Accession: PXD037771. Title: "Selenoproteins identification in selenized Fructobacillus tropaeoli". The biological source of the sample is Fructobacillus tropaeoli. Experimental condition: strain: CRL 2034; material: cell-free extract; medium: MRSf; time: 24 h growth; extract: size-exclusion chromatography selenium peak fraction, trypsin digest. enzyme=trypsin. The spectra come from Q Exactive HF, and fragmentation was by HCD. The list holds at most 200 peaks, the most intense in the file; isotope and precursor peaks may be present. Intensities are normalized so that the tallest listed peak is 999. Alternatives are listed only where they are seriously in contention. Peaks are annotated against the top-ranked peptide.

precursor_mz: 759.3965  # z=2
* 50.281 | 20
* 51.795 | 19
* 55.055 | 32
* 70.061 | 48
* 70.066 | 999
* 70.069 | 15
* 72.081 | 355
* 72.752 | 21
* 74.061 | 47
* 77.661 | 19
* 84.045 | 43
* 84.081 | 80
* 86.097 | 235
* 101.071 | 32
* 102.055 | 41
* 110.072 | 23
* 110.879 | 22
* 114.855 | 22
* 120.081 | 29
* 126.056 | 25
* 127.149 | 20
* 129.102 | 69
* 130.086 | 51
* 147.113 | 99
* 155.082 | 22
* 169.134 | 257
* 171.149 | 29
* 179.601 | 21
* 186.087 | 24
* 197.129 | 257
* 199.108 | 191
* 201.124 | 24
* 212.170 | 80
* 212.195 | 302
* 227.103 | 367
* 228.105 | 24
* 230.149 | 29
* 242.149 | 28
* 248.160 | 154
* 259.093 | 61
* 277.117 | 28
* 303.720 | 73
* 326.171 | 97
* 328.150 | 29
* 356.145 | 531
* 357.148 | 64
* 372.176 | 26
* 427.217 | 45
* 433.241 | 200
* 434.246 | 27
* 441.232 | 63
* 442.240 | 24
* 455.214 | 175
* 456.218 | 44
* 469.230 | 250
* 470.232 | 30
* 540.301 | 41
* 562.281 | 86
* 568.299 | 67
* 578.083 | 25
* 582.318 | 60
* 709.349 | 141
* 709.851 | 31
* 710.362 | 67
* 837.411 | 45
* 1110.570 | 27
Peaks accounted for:
147.113: y1 +K
248.160: y2 +T
433.241: y4 +GQ
562.281: y5 +E
709.349: y6 +F
837.411: y7 +Q
197.129: b2 +VP
326.171: b3 +E
455.214: b4 +E
568.299: b5 +I
129.102: y1-18
130.086: y1-17
230.149: y2-18
169.134: a2
427.217: a4
540.301: a5
186.087: internal GQ
199.108: internal PE-28
227.103: internal PE
242.149: internal LQ
259.093: internal EE
277.117: internal FE
356.145: internal PEE
372.176: internal EEI
469.230: internal PEEI
70.066: immonium P
72.081: immonium V
74.061: immonium T
84.045: immonium E-18
84.081: immonium K-17
86.097: immonium L/I
101.071: immonium Q
102.055: immonium E
120.081: immonium F
228.105: internal PE 13C
357.148: internal PEE 13C
434.246: y4 13C
456.218: b4 13C
470.232: internal PEEI 13C
Potential peptides:
  VPEEILQFEGQTK, probability 0.99
Calculated monoisotopic mass: 1516.7773 Da
Error: +0.7 ppm
Explained intensity: 82%
Backbone bonds with an ion: 10 of 12
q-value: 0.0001
Taxon: Fructobacillus tropaeoli
Precursor neutral mass: 1516.778 Da